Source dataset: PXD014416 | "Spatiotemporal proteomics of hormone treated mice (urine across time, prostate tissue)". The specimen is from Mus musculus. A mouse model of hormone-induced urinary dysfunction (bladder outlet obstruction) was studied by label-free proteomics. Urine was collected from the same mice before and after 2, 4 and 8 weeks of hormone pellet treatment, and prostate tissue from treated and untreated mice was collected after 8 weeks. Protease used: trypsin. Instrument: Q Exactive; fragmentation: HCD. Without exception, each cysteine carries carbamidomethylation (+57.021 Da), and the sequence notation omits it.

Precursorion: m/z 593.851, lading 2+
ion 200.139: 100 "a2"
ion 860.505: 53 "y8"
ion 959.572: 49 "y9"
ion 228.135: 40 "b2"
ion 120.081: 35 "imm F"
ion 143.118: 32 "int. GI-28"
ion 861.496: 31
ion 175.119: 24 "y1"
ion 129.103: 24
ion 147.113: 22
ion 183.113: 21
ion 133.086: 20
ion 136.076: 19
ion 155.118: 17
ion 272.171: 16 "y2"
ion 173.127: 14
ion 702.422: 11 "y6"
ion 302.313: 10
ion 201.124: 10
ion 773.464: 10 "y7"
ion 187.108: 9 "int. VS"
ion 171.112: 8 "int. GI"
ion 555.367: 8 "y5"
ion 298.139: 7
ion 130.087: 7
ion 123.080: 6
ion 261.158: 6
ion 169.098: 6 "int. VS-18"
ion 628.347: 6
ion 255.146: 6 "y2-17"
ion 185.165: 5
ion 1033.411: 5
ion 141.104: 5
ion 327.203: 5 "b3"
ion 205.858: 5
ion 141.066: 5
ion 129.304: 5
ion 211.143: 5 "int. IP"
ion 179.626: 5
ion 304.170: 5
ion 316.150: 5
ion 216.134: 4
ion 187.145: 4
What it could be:
1. NIVSAFGIIPR (99%)
Modifications: none | Formula: C55H91N15O14 | Explained intensity: 60% | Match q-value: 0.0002 | Protein: Pseudouridylate synthase 7 homolog (Pus7, Q91VU7) | Neutral mass: 1185.687 Da